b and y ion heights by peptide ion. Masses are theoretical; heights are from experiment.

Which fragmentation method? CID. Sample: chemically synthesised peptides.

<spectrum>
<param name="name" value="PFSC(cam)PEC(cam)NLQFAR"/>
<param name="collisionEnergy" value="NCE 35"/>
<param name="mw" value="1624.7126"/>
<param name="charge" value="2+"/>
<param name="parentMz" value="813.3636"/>
<MZ>245.13 246.16 332.16 393.22 492.19 519.25 521.28 567.77 589.24 634.37 647.79 691.30 718.29 748.41 764.84 878.32 908.44 992.36 1037.48 1105.44 1134.54 1233.50 1294.57 1380.57 1381.60 1451.61 1528.67</MZ>
<abundance>38 20 61 110 117 13 92 152 17 81 159 73 74 108 60 23 117 26 63 39 999 53 156 16 250 28 19</abundance>
<annotation>"b2" "y2" "b3" "y3" "b4" "y8++" "y4" "y9++" "b5" "y5" "y10++" "y11++" "b6" "y6" "y12++" "b7" "y7" "b8" "y8" "b9" "y9" "b10" "y10" "b11" "y11" "b12" "y12"</annotation>
</spectrum>

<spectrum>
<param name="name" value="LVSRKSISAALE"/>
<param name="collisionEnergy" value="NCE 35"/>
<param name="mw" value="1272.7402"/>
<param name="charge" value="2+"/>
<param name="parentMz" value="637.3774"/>
<MZ>213.16 261.14 300.19 332.18 336.21 403.22 436.27 456.29 471.79 487.79 490.25 507.31 531.30 563.85 580.84 584.39 603.33 671.42 690.37 784.50 818.46 871.54 942.57 974.56 1013.61 1061.59 1126.69 1160.66</MZ>
<abundance>151 234 31 58 13 41 79 171 185 31 137 759 225 999 57 288 42 310 28 959 53 266 491 20 714 153 77 5</abundance>
<annotation>"b2" "y2" "b3" "y3" "b6++" "y4" "b8++" "b4" "b9++" "y9++" "y5" "b10++" "y10++" "b11++" "y11++" "b5" "y6" "b6" "y7" "b7" "y8" "b8" "b9" "y9" "b10" "y10" "b11" "y11"</annotation>
</spectrum>

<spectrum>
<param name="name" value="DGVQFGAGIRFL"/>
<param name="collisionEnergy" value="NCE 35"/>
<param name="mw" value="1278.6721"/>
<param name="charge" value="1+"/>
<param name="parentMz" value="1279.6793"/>
<MZ>400.18 435.27 547.25 548.36 604.27 605.38 675.31 676.41 732.33 733.44 845.42 880.50 1001.52 1008.56 1107.63 1148.58 1164.65</MZ>
<abundance>1 3 2 3 2 5 3 6 9 12 8 17 48 8 7 33 999</abundance>
<annotation>"b4" "y3" "b5" "y4" "b6" "y5" "b7" "y6" "b8" "y7" "b9" "y8" "b10" "y9" "y10" "b11" "y11"</annotation>
</spectrum>

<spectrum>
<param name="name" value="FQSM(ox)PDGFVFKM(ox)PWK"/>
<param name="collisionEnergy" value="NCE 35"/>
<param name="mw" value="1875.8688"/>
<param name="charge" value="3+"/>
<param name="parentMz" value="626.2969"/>
<MZ>276.13 333.19 353.19 363.17 426.73 430.24 476.26 510.20 549.79 577.28 578.30 607.25 635.82 684.34 705.38 722.28 724.32 757.86 779.30 801.38 852.44 865.41 865.89 926.37 951.51 1025.44 1098.58 1155.60 1172.51 1270.63 1300.60 1367.68 1447.64</MZ>
<abundance>92 2 2 11 14 8 13 27 4 37 73 12 5 200 11 13 4 110 2 999 20 63 63 6 2 9 1 8 1 1 1 2 1</abundance>
<annotation>"b2" "y2" "y5++" "b3" "y6++" "y3" "y7++" "b4" "y8++" "y4" "y9++" "b5" "y10++" "y11++" "y5" "b6" "b12++" "y12++" "b7" "y13++" "y6" "y14++" "b14++" "b8" "y7" "b9" "y8" "y9" "b10" "y10" "b11" "y11" "b12"</annotation>
</spectrum>

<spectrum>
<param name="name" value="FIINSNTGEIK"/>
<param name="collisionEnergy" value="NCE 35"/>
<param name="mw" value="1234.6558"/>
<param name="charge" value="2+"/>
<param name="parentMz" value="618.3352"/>
<MZ>260.20 261.16 274.16 331.18 374.24 389.24 446.26 488.26 488.29 544.80 547.31 575.32 661.35 689.36 748.38 790.41 847.43 862.43 975.51 976.47 1088.59 1089.56</MZ>
<abundance>62 385 1 3 90 17 42 320 320 28 52 35 99 14 250 18 7 568 999 493 13 61</abundance>
<annotation>"y2" "b2" "y5++" "y6++" "b3" "y3" "y4" "y9++" "b4" "y10++" "y5" "b5" "y6" "b6" "y7" "b7" "b8" "y8" "y9" "b9" "y10" "b10"</annotation>
</spectrum>